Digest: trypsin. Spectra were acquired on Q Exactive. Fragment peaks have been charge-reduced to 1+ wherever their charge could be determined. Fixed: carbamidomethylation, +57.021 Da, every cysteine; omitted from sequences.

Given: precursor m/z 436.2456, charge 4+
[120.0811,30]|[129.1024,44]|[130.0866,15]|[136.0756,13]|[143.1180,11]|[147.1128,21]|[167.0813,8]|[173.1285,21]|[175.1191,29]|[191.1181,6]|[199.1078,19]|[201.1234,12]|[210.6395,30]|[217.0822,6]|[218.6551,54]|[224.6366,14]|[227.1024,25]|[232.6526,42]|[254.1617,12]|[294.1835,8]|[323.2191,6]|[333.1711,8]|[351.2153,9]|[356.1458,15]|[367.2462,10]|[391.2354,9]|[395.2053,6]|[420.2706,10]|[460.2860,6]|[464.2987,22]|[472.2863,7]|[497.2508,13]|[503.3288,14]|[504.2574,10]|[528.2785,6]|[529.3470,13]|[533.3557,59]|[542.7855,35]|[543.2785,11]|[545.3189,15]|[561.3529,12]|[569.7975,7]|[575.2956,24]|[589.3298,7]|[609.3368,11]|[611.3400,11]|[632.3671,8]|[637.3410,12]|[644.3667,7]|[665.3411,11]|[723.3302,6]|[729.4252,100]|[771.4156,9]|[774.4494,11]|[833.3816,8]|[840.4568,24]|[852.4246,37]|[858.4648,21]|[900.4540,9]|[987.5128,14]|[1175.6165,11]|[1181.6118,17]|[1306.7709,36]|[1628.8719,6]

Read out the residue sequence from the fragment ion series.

With m/z 436.2456 and charge 4+, the precursor has a neutral mass of 1740.953 Da.

y ions read from the C-terminal end; the starting point is water plus a proton (19.018):
y1 175.1191: +156.1013 = R
y(n) 503.3288: +328.2097 = a stretch that the mass alone does not identify
y(n) 632.3671: +129.0383 = E
y(n) 729.4252: +97.0581 = P
y(n) 858.4648: +129.0396 = E
y(n) 987.5128: +129.0480 = E
y(n) 1181.6118: +194.0990 = possibly G + H, or P + P (order not shown)
y(n) 1628.8719: +447.2601 = a stretch that the mass alone does not identify
Last y ion to whole peptide (MH+): 113.09 = L/I

Take a proton (1.007) as the start and read the b series from the N-terminus:
b(n) 367.2462: +366.2389 = a stretch that the mass alone does not identify
b(n) 464.2987: +97.0525 = P
b(n) 561.3529: +97.0542 = P

Across the two ladders, b 367.2462 to the complement of y 1628.8719: 253.15 = possibly P + R (order not shown)

Together the steps give L<253.15>PP<194.0990>EEPE<328.2097>R, with each open stretch written as its mass. Read L as L or I.

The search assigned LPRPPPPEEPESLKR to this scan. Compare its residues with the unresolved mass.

253.15 = PR (calculated 253.154)
194.0990 = PP (calculated 194.106)
328.2097 = SLK (calculated 328.211)
Peptide mass: 1740.952 Da (calculated).

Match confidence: 99%
Ion assignments:
  175.1191 y1
  503.3288 y4
  632.3671 y5
  729.4252 y6
  858.4648 y7
  987.5128 y8
  542.7855 y9 2+
  1181.6118 y10
  1628.8719 y14
  367.2462 b3
  464.2987 b4
  232.6526 b4 2+
  561.3529 b5
  840.4568 y7-H2O
  533.3557 a5
  351.2153 internal PRP
  356.1458 internal PEE
  545.3189 internal PRPPP